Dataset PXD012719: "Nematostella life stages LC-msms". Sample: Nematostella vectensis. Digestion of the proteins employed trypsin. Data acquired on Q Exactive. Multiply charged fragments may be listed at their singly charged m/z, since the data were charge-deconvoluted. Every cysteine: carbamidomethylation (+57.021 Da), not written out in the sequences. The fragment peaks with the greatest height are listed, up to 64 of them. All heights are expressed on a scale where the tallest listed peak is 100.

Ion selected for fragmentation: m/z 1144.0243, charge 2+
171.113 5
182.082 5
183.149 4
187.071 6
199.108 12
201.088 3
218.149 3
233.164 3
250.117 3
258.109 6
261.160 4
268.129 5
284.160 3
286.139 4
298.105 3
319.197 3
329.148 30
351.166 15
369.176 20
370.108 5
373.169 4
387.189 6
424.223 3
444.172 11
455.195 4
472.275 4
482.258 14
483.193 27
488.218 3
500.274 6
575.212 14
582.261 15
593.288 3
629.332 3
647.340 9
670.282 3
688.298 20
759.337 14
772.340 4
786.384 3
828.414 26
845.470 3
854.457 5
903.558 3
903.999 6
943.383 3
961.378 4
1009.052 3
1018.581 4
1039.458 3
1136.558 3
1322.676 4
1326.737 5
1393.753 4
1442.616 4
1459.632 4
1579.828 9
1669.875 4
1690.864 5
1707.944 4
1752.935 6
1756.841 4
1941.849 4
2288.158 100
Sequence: DAEQMLADSIQEGAPTSTIFY
ID confidence: fairly high
Modifications: none; Elemental formula: C99H151N23O37S; Matched intensity: 36%; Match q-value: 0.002; From protein: Dolichyl-diphosphooligosaccharide--protein glycosyltransferase subunit 2 (NEMVEDRAFT_v1g245416, A7SI16); Species: Nematostella vectensis; Observed mass: 2286.034 Da; Residues whose order the peaks leave open: D1-A2, E3-Q4, D8-S9, I10-A14, P15-I19
Interpreted peaks: 182.082 is y1, 329.148 is y2, 828.414 is y7, 187.071 is b2, 444.172 is b4, 575.212 is b5, 688.298 is b6, 759.337 is b7, 961.378 is b9, 1459.632 is b14, 424.223 is y3-H2O, 298.105 is b3-H2O, 670.282 is b6-H2O, 943.383 is b9-H2O, 1442.616 is b14-NH3, 1941.849 is b19-NH3, 258.109 is int. EGA, 268.129 is int. PTS-H2O, 286.139 is int. PTS, 387.189 is int. LADS, 500.274 is int. PTSTI, 647.340 is int. PTSTIF